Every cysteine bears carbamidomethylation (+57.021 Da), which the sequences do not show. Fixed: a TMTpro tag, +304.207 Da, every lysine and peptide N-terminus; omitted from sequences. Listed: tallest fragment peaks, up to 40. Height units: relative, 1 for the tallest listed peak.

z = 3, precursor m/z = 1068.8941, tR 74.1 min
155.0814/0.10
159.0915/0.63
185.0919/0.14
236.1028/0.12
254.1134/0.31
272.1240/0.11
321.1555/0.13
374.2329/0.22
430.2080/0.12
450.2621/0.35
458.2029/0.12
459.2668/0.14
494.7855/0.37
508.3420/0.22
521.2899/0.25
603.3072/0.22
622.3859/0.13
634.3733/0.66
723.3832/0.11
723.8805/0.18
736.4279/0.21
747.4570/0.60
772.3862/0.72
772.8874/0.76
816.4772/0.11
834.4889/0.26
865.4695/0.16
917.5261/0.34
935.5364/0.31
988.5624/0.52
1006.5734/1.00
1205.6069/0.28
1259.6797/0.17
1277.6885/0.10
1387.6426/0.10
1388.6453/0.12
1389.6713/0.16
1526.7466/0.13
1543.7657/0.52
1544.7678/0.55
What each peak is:
508.3420 y2 +GK
622.3859 y3 +N
736.4279 y4 +N
865.4695 y5 +E
1205.6069 y8 +PNE
603.3072 y8++
1543.7657 y12
772.3862 y12++
521.2899 b2 +SE
634.3733 b3 +I
747.4570 b4 +I
834.4889 b5 +S
935.5364 b6 +T
1006.5734 b7 +A
1277.6885 b10 +PSS
1526.7466 y12-NH3
816.4772 b5-H2O
917.5261 b6-H2O
988.5624 b7-H2O
1259.6797 b10-H2O
155.0814 internal-PG
185.0919 internal-PS
254.1134 internal-PSS-H2O
272.1240 internal-PSS
458.2029 internal-PSSW
159.0915 imm(W)
772.8874 y12++ isotope
1544.7678 y12 isotope
Peptide call: SEIISTAPSSWVVPGPSPNEENNGK
Chance of being right: 0.99
Next best: -
Modifications: only the fixed ones
Calculated mass: 3203.6596 Da
Bonds covered: 13 of 24
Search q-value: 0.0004
Taxon: Homo sapiens
Order not fixed by the main ion series: S1-E2, P8-S10, W11-V13, P14-S17, P18-E20, G24-K25

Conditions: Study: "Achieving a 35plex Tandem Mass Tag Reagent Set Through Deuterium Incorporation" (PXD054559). The sample was sourced from Homo sapiens. Sample conditions: material: cells. Protease used: trypsin. Ion dissociation was performed by HCD.